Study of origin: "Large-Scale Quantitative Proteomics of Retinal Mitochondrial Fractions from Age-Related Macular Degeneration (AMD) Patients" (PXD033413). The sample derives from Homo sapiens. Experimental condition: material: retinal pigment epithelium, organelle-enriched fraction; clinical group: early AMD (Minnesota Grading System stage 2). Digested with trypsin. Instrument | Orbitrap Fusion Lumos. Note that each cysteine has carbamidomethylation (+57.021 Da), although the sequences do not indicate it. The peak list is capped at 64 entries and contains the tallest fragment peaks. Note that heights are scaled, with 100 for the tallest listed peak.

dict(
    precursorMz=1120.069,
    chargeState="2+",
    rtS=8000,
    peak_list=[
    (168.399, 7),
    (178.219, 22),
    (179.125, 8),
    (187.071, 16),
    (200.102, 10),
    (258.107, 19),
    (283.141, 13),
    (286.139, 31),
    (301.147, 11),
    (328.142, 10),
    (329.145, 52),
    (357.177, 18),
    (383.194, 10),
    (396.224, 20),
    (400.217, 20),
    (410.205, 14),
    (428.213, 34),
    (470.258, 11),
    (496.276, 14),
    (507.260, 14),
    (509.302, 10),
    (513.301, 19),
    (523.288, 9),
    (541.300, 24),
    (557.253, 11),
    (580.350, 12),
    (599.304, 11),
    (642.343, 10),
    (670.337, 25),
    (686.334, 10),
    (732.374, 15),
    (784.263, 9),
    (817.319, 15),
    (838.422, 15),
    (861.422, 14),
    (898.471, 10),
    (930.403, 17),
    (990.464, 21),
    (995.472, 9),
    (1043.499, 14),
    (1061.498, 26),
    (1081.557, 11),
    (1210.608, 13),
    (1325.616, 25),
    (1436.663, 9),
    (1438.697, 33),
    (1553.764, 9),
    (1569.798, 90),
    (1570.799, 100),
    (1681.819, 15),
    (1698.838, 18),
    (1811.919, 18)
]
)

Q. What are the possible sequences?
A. AAGEVLEPANLLAEEKDEDLL 99%

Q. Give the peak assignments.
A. y6 = 732.374 | y7 = 861.422 | y8 = 990.464 | y9 = 1061.498 | y14 = 1569.798 | y15 = 1698.838 | y16 = 1811.919 | b3 = 200.102 | b4 = 329.145 | b5 = 428.213 | b6 = 541.300 | b7 = 670.337 | b9 = 838.422 | y9-H2O = 1043.499 | y15-NH3 = 1681.819 | b5-H2O = 410.205 | b6-H2O = 523.288 | a4 = 301.147 | a5 = 400.217 | a6 = 513.301 | a7 = 642.343 | GE internal = 187.071 | AGE internal = 258.107 | PAN internal = 283.141 | GEV internal = 286.139 | AGEV internal = 357.177 | PANL internal = 396.224 | y14 13C = 1570.799

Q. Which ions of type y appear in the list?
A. y6, y7, y8, y9, y14, y15 and y16.

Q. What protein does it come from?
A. V-type proton ATPase subunit D (ATP6V1D, Q9Y5K8), residues 225 to 245.

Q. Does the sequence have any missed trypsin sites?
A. 1, C-terminal to K16.

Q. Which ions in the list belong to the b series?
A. b3, b4, b5, b6, b7 and b9.